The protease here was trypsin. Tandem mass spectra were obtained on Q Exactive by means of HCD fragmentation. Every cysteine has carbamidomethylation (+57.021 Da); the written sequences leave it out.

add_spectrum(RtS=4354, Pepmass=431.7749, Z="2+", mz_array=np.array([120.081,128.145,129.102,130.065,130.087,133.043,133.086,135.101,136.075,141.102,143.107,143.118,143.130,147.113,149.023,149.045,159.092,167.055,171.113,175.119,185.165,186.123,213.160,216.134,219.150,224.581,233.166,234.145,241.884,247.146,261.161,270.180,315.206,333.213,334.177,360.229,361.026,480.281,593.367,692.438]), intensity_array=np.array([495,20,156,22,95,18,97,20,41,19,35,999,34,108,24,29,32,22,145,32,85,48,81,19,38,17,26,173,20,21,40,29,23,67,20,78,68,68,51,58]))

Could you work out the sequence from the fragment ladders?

Precursor: m/z 431.7749; charge: 2+; neutral mass: 861.535 Da.

y ladder (C-terminus first), start = water + proton (19.018):
y1 147.113: +128.095 = K
y2 234.145: +87.032 = S
y3 333.213: +99.068 = V
y4 480.281: +147.068 = F
y5 593.367: +113.086 = L/I
y6 692.438: +99.071 = V
Step from the last y ion to MH+: 170.10 = a gap that fits A + V, or G + L/I (order open)

b series, reading in from the N-terminus, initial value a proton (1.007):
b2 171.113: +170.106 = a gap that fits A + V, or G + L/I (order open)
b3 270.180: +99.067 = V

What the steps support is <170.106>VLFVSK; they leave the rest open. Any L could be I.

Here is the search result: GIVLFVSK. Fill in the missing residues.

GI accounts for the 170.106 gap (calc. 170.106).
Its calculated mass is 861.532 Da, and the precursor gives 861.535.

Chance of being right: 99%
Labelled peaks:
m/z 120.081: F immonium
m/z 129.102: y1-H2O
m/z 130.087: y1-NH3
m/z 143.118: a2
m/z 147.113: y1
m/z 171.113: b2
m/z 185.165: int IV-CO
m/z 213.160: int IV
m/z 216.134: y2-H2O
m/z 219.150: int FV-CO
m/z 233.166: int LF-CO
m/z 234.145: y2
m/z 247.146: int FV
m/z 261.161: int LF
m/z 270.180: b3
m/z 315.206: y3-H2O
m/z 333.213: y3
m/z 334.177: int FVS
m/z 360.229: int VLF
m/z 480.281: y4
m/z 593.367: y5
m/z 692.438: y6